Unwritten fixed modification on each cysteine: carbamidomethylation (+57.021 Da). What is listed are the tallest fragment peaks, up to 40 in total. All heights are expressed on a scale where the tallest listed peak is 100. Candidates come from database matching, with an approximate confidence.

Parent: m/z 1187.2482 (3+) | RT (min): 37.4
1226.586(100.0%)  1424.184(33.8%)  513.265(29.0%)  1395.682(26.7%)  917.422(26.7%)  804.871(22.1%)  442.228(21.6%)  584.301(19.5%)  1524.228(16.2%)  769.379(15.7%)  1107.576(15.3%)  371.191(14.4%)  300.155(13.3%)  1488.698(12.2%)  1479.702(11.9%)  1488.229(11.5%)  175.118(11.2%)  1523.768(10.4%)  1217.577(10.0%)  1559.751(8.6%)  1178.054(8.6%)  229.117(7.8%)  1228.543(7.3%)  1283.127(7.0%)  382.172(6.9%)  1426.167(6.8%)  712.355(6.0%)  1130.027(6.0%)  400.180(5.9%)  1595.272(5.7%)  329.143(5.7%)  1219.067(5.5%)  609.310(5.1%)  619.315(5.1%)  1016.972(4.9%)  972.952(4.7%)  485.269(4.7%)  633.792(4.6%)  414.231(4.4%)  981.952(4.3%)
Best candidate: DLAAAAAQGPQLPPPQAQPQPSGTGGGVSGQDRYDR picked at isotope +1, probability 90%
Calculated mass: 3557.7247 Da | Backbone bonds with an ion: 17 of 35 | Source protein: Interferon regulatory factor 2-binding protein 1 (IRF2BP1, Q8IU81) | Position in protein: 79-114 | Organism: Homo sapiens | Neutral mass: 3558.723 Da (M+1 peak) | Residues whose order the peaks leave open: D1-L2, P10-Q11, P14-Q16, A17-Q18, P19-Q20, P21-T24, G25-D32, R33-D35
Marked peaks: 175.118 = y1, 229.117 = b2, 300.155 = b3, 371.191 = b4, 400.180 = internal PSGTG, 414.231 = a5, 442.228 = b5, 485.269 = a6, 513.265 = b6, 584.301 = b7, 609.310 = y4, 619.315 = internal PPPQAQ, 633.792 = y12 2+, 712.355 = b8, 769.379 = b9, 804.871 = y16 2+, 917.422 = y18 2+, 972.952 = y19-NH3 2+, 1016.972 = y20 2+, 1107.576 = b12, 1178.054 = y23 2+, 1217.577 = y24-H2O 2+, 1226.586 = y24 2+, 1283.127 = y25 2+, 1395.682 = y27 2+, 1424.184 = y28 2+, 1479.702 = y29-NH3 2+, 1488.229 = y29 2+

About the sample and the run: In terms of species, the sample is from Homo sapiens. The proteins had been digested by trypsin. Fragmentation mode: HCD.